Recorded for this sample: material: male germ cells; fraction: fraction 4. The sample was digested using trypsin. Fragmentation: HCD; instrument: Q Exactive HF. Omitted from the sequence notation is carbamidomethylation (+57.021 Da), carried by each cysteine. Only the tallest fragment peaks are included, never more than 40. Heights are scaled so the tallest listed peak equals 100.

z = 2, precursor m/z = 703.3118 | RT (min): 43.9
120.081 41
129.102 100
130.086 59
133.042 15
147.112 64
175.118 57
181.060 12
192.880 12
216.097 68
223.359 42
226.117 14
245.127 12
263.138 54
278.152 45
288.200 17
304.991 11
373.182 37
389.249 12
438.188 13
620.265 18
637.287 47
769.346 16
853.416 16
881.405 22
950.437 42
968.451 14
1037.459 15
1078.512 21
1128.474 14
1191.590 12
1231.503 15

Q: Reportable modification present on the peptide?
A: None.

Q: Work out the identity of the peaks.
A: 147.112 = y1, 278.152 = y2, 438.188 = y3, 769.346 = y6, 373.182 = b3, 637.287 = b5, 881.405 = b7, 968.451 = b8, 1128.474 = b9, 129.102 = y1-H2O, 130.086 = y1-NH3, 1231.503 = y10-H2O, 620.265 = b5-NH3, 950.437 = b8-H2O, 853.416 = a7, 245.127 = PF internal, 120.081 = F immonium, 133.042 = C(cam) immonium

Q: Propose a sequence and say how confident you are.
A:
* RTDYTPFSCMK: 99%

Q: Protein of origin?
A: DNA primase large subunit (Prim2, P33610), residues 359 to 369.